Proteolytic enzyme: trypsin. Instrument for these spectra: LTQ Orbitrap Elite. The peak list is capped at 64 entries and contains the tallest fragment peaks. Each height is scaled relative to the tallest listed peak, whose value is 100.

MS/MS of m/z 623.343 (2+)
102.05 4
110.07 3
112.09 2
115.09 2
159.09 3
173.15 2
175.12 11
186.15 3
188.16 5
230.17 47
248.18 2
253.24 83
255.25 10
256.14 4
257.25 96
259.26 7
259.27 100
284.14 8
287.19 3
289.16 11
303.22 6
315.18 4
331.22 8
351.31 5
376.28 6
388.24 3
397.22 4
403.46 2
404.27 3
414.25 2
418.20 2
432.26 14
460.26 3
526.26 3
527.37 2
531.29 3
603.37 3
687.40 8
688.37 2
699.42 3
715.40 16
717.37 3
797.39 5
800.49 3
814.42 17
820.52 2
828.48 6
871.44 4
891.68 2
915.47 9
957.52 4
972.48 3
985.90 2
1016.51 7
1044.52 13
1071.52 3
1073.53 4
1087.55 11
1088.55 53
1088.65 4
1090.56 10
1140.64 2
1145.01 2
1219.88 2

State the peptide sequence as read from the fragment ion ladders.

From precursor m/z 623.343 and charge 2+, the neutral mass comes to 1244.671 Da.

Take water plus a proton (19.018) as the start and read the y series from the C-terminus:
y1 175.12: +156.10 = R
y2 289.16: +114.04 = N
y3 418.20: +129.04 = E
y4 531.29: +113.09 = L/I
y5 717.37: +186.08 = W
y6 814.42: +97.05 = P
y7 915.47: +101.05 = T
Delta (MH+ - last y): 330.21 = T with the terminal +229.16

b ions, from the N-terminus, starting at a proton (1.007):
b1 331.22: +330.21 = T with the terminal +229.16
b2 432.26: +101.04 = T
b4 715.40: +283.14 = tentatively P + W, order unknown
b5 828.48: +113.08 = L/I
b6 957.52: +129.04 = E
From the last b ion to the whole peptide (MH+ - H2O): 270.15 = tentatively N + R, order unknown

(+229.16)-TTPWLENR matches; calculated mass 1244.672 Da. The ladders do not distinguish L from I.

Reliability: 99%
Peak assignments: 102.05 -> imm E, 112.09 -> imm R-17, 159.09 -> imm W, 175.12 -> y1, 230.17 -> whole tag, 289.16 -> y2, 303.22 -> a1, 331.22 -> b1, 404.27 -> a2, 414.25 -> b2-18, 418.20 -> y3, 432.26 -> b2, 531.29 -> y4, 687.40 -> a4, 715.40 -> b4, 717.37 -> y5, 797.39 -> y6-17, 800.49 -> a5, 814.42 -> y6, 828.48 -> b5, 915.47 -> y7, 957.52 -> b6